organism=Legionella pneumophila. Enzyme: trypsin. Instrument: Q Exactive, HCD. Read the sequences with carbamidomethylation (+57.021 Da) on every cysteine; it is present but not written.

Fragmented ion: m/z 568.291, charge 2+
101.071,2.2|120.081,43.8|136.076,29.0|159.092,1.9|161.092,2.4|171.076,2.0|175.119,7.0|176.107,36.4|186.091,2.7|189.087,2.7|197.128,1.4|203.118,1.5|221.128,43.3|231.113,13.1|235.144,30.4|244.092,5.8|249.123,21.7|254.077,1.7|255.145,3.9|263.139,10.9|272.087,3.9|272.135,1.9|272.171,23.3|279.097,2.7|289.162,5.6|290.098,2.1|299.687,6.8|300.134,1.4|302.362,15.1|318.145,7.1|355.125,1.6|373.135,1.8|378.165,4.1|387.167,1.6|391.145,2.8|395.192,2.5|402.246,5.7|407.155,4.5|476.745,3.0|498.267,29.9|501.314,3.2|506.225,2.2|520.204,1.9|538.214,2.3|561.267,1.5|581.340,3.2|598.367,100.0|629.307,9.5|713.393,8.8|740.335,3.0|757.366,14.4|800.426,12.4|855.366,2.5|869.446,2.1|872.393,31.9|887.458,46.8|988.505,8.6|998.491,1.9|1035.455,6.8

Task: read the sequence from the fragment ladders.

Precursor (2+) at m/z 568.291: neutral mass 1134.567 Da.

Take water plus a proton (19.018) as the start and read the y series from the C-terminus:
y1 175.119: +156.101 = R
y2 289.162: +114.043 = N
y3 402.246: +113.084 = L/I
y4 501.314: +99.068 = V
y5 598.367: +97.053 = P
y6 713.393: +115.026 = D
y7 800.426: +87.033 = S
y8 887.458: +87.032 = S
y9 988.505: +101.047 = T
MH+ minus the last y ion: 147.07 = F

b series, read from the N-terminus, beginning at a proton (1.007):
b2 249.123: +248.116 = a gap that could be F + T
b? 538.214: +289.091 = a gap that could be C(+57.02) + E

We match the spectrum to FTSSDPVINR, calculated mass 1134.567 Da. Note that the steps do not separate L from I.

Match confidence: 99%
Assignments: 598.367 y5+, 887.458 y8+, 120.081 imm. F, 221.128 a2+, 249.123 b2+, 231.113 b2-H2O+, 800.426 y7+, 713.393 y6+, 988.505 y9+, 318.145 b3-H2O+, 175.119 y1+, 299.687 y5++, 402.246 y3+, 289.162 y2+, 272.087 int. SSD-H2O, 581.340 y5-NH3+, 501.314 y4+, 391.145 int. TSSD, 189.087 int. TS, 161.092 int. TS-CO, 538.214 b5+, 290.098 int. SSD, 869.446 y8-H2O+, 171.076 int. TS-H2O, 272.135 y2-NH3+, 520.204 b5-H2O+, 197.128 int. PV